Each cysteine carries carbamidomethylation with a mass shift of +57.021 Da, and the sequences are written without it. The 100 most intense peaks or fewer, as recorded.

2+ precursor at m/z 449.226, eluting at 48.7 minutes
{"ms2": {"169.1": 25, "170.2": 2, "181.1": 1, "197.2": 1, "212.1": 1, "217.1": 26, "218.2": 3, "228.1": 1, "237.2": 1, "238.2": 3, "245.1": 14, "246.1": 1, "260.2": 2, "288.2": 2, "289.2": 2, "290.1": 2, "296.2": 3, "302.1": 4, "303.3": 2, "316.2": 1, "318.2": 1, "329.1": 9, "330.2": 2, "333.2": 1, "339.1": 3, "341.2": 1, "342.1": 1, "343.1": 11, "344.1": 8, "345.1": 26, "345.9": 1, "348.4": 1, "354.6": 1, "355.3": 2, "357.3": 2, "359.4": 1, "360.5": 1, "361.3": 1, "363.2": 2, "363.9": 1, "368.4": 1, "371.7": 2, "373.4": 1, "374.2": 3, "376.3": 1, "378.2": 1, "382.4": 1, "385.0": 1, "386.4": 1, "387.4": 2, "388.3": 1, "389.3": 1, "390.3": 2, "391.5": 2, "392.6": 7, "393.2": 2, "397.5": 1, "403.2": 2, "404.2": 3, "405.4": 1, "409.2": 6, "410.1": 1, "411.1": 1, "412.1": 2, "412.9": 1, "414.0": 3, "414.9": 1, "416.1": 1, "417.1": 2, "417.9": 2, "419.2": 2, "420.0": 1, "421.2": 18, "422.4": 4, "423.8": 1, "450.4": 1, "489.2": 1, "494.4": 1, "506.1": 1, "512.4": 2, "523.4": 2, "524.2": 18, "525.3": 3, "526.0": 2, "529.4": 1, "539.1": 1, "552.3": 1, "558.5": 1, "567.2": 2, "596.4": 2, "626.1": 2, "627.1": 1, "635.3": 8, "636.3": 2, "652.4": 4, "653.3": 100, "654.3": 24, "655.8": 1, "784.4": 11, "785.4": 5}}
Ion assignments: [(296.2, "y2 +DR[+6.0201]"), (409.2, "y3 +L"), (524.2, "y4 +D"), (653.3, "y5 +E"), (784.4, "y6 +M"), (245.1, "b2 +LM"), (374.2, "b3 +E"), (635.3, "y5-18"), (217.1, "a2"), (410.1, "y3 13C"), (525.3, "y4 13C"), (636.3, "y5-18 13C"), (654.3, "y5 13C"), (785.4, "y6 13C")]
Plausible peptides:
1. LMEDLDR[+6.0201] 99%
Formula: C30[13C]6H62N10O14S | Calculated monoisotopic mass: 896.4369 Da | Neutral mass: 896.437 Da | Residues the ladder does not order: D6-R7

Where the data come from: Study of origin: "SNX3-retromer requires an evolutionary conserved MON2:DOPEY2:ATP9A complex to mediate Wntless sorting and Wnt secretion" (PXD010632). Sample organism: Homo sapiens. Experimental condition: strain: RPE-1; material: cell lysate; extract: GFP nanotrap immunoprecipitation; silac channels: GFP (light), GFP-SNX3 (medium), GFP-SNX12 (heavy). Digestion was done with trypsin. Tandem mass spectra were obtained on LTQ Orbitrap Velos by means of CID fragmentation. MS2 resolution: low (0.5 m/z tolerance).